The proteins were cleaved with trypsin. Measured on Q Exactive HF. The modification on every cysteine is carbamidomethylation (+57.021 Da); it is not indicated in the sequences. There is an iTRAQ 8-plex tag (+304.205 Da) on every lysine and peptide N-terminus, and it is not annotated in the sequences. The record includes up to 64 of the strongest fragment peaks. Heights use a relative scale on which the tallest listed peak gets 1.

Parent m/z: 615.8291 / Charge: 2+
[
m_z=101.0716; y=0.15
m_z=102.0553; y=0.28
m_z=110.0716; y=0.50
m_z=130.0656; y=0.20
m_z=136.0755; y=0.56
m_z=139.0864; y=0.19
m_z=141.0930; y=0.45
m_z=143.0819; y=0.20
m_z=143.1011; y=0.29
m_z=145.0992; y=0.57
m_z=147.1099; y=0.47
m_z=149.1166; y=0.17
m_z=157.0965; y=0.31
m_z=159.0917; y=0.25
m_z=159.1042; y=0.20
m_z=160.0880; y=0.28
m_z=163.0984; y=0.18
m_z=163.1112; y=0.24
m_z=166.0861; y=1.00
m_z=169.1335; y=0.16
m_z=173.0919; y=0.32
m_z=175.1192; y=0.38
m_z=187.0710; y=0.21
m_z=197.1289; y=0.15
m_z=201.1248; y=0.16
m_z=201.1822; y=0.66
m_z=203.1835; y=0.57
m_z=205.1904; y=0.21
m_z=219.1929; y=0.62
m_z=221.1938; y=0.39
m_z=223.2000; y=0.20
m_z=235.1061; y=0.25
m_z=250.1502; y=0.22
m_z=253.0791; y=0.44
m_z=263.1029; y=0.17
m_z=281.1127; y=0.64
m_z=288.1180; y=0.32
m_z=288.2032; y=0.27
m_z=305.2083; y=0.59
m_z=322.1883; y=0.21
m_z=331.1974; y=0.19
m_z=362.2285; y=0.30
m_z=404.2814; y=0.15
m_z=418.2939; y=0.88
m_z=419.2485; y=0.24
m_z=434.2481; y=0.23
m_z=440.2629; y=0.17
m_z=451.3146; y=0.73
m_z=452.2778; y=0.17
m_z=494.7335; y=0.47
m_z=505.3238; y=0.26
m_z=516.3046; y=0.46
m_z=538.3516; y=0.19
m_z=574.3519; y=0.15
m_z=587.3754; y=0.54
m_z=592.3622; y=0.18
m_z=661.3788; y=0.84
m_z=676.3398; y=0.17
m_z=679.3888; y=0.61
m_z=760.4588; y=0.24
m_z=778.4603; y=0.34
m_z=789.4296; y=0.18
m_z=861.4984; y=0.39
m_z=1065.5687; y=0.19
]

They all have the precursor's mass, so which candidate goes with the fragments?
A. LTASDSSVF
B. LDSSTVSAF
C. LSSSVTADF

C, LSSSVTADF. The matched b and y ions number 3 for A, 3 for B and 8 for C.

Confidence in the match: 0.99
Peaks accounted for: 166.0861: y1; 281.1127: y2; 418.2939: b1; 505.3238: b2; 592.3622: b3; 679.3888: b4; 778.4603: b5; 1065.5687: b8; 263.1029: y2-H2O; 574.3519: b3-H2O; 661.3788: b4-H2O; 760.4588: b5-H2O; 861.4984: b6-H2O; 288.1180: int TAD